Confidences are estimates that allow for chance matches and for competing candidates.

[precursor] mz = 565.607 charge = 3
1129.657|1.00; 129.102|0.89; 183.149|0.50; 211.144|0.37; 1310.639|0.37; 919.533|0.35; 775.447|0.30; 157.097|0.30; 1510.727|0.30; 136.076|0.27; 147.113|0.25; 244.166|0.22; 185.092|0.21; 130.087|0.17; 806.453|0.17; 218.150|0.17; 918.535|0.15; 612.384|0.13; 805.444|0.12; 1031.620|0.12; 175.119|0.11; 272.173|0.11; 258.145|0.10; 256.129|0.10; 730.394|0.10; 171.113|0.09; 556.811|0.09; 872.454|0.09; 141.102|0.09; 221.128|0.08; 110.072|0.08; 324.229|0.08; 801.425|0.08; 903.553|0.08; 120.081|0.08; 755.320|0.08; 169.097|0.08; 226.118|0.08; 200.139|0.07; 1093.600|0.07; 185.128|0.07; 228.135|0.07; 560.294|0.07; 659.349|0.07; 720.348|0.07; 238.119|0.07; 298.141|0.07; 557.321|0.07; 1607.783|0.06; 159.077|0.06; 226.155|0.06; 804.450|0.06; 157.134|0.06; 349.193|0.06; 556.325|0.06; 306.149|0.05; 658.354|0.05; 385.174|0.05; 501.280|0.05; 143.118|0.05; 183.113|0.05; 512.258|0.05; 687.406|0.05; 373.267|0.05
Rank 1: SPAEPTREESVYMAK
Confidence: secure
Mods: none
Calculated mass: 1693.7981 Da
Matched intensity: 38%
Backbone bonds with an ion: 8 of 14
Precursor neutral mass: 1693.799 Da
Residues whose order the peaks leave open: P5-V11
Peak labels: y1-18 129.102, y11 1310.639, a2 157.097, y13 1510.727, Imm-Y 136.076, y1 147.113, b2 185.092, y1-17 130.087, y2 218.150, b3 256.129, y2-18 200.139, a3 228.135, y12^2 720.348, b3-18 238.119, int(PAE) 298.141, y14 1607.783, y3 349.193, b4 385.174, y4 512.258

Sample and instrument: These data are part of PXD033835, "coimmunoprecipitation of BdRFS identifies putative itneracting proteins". Organism: Brachypodium distachyon. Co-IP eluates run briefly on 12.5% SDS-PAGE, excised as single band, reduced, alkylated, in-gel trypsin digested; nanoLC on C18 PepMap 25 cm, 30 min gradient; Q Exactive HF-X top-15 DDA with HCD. Experimental condition: material: leaf; health: healthy; extract: co-immunoprecipitation eluate, in-gel trypsin digest. Protease: trypsin. Note that fragments of known charge are reported as if singly charged.